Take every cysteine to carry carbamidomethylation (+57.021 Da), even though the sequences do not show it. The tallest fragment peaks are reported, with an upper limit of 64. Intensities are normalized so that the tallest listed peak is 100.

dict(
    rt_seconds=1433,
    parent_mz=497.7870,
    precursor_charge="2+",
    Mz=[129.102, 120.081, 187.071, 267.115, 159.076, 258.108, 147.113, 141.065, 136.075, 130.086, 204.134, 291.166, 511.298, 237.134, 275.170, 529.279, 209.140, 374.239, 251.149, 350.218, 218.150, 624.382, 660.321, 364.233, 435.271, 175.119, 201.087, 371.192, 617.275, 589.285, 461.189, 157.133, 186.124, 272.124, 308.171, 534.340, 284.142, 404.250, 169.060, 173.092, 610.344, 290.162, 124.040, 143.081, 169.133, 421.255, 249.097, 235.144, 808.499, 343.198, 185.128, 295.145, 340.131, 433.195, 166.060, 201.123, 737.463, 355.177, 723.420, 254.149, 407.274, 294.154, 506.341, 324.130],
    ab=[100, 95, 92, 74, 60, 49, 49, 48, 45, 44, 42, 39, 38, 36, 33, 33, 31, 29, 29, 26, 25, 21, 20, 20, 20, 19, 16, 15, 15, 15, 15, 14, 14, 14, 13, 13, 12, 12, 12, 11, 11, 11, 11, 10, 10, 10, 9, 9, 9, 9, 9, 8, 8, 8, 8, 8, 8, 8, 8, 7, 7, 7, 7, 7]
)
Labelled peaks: {"147.113": "y(1) +K", "204.134": "y(2) +G", "275.170": "y(3) +A", "374.239": "y(4) +V", "511.298": "y(5) +H", "624.382": "y(6) +I", "737.463": "y(7) +L", "808.499": "y(8) +A", "187.071": "b(2) +GE", "258.108": "b(3) +A", "371.192": "b(4) +L", "129.102": "y(1)-18", "130.086": "y(1)-17", "186.124": "y(2)-18", "169.060": "b(2)-18", "159.076": "a(2)", "343.198": "a(4)", "308.171": "internal HVA", "350.218": "internal IHV", "364.233": "internal LIH", "421.255": "internal IHVA", "435.271": "internal ALIH"}
Assignment: GEALIHVAGK
Confidence: 99%
PTMs: none
Chemical formula: C44H75N13O13
Precursor error: -1.3 ppm
Intensity explained: 47%
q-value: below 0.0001
Protein's organism: Proteus mirabilis
Probably co-isolated: GVHEGHVAAEVISGK (3+), giving y(3) 291.166, b(3) 294.154, y(4) 404.250, b(6) 617.275

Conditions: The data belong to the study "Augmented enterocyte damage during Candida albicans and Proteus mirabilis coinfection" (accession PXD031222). Species listed for the study: Candida albicans and Proteus mirabilis HI4320. Experimental condition: strain: HI4320; medium: KBM cell culture medium; treatment: none (unconditioned medium); time: 5 h. The enzyme used for digestion was trypsin. Run on Q Exactive HF.